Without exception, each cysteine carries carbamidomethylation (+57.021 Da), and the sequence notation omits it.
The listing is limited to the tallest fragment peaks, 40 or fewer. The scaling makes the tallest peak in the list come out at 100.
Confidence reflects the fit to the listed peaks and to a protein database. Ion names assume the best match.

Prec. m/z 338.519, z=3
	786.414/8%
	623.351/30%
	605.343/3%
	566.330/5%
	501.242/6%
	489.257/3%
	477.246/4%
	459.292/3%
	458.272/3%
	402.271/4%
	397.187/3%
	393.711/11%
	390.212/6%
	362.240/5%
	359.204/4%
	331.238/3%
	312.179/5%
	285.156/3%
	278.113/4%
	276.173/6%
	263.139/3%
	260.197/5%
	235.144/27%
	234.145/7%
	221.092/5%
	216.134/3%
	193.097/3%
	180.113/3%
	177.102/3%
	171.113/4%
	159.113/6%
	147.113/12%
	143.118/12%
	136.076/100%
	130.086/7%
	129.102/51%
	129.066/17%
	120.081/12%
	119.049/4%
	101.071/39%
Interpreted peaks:
- 147.11: y1+
- 234.15: y2+
- 362.24: y3+
- 566.33: y5+
- 623.35: y6+
- 312.18: y6++
- 786.41: y7+
- 393.71: y7++
- 129.07: b2+
- 129.10: y1-H2O+
- 130.09: y1-NH3+
- 216.13: y2-H2O+
- 605.34: y6-H2O+
- 101.07: a2+
- 143.12: internal AV-CO
- 171.11: internal AV
- 193.10: internal YG-CO
- 221.09: internal YG
- 235.14: internal VY-CO
- 263.14: internal VY
- 276.17: internal FK
- 278.11: internal YGG
- 390.21: internal GGFK
- 120.08: imm. F
- 136.08: imm. Y
Leading candidate: GAVYGGFKSK 99%
Modifications: none | Calculated monoisotopic mass: 1012.5342 Da | Share of listed intensity explained: 87% | From protein: All-trans-retinol dehydrogenase [NAD(+)] ADH1B (ADH1B, P00325) | Residues: 317-326 | Taxon: Homo sapiens | Order not fixed by the main ion series: G1-A2, G6-F7

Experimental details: The sample derives from Homo sapiens. The sample: method: Q Exactive, LC-MS/MS. Enzyme used for proteolysis: trypsin. Fragmentation type: HCD.